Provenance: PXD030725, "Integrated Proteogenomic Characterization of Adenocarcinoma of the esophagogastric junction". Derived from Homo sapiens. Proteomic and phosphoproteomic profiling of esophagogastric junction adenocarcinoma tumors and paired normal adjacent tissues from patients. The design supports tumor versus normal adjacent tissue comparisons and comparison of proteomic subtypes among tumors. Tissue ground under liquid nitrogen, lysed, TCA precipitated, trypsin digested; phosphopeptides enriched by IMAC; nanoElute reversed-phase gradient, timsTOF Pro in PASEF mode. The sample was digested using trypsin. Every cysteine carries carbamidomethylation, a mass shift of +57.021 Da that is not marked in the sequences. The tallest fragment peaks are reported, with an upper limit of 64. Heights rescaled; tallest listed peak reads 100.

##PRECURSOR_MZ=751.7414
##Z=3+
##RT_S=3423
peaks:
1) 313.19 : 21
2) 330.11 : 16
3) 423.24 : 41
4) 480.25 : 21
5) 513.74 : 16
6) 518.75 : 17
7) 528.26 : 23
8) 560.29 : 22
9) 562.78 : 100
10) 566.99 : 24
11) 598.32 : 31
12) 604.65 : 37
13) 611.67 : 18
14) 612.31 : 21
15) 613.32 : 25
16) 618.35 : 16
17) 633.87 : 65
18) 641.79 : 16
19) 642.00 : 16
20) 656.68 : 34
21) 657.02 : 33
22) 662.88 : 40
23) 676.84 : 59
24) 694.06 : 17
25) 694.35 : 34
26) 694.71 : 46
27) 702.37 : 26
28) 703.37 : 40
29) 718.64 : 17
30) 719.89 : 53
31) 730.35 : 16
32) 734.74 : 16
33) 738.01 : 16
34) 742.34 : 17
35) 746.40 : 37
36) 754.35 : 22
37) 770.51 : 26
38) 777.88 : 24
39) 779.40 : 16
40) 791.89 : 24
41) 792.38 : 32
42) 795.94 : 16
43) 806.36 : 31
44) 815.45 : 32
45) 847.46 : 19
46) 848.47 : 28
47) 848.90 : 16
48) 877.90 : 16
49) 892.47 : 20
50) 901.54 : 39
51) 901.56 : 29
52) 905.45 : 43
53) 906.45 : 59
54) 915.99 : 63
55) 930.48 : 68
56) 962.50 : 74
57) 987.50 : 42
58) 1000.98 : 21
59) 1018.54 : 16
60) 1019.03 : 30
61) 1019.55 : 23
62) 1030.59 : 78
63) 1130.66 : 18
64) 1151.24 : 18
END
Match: TALHHAALN[Deamidated]GHVEMVNLLLAK (confident, 99%)
Modified residues: deamidation on N9
Chemical formula: C100H165N29O28S
Precursor error: -3.4 ppm
Cleavages seen: 14 of 20
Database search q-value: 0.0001
Organism: Homo sapiens
Precursor neutral mass: 2252.202 Da
Annotation: 423.24 b4 | 560.29 b5 | 562.78 b11²⁺ | 612.31 b12²⁺ | 613.32 b6-H2O | 633.87 y11²⁺ | 676.84 b13²⁺ | 702.37 b7 | 719.89 y13²⁺ | 770.51 y7 | 791.89 b15²⁺ | 815.45 b8 | 847.46 y16²⁺ | 848.90 b16²⁺ | 901.56 y8 | 905.45 b17²⁺ | 915.99 y17²⁺ | 930.48 b9 | 987.50 b10 | 1018.54 b19²⁺ | 1019.03 b19²⁺+i | 1030.59 y9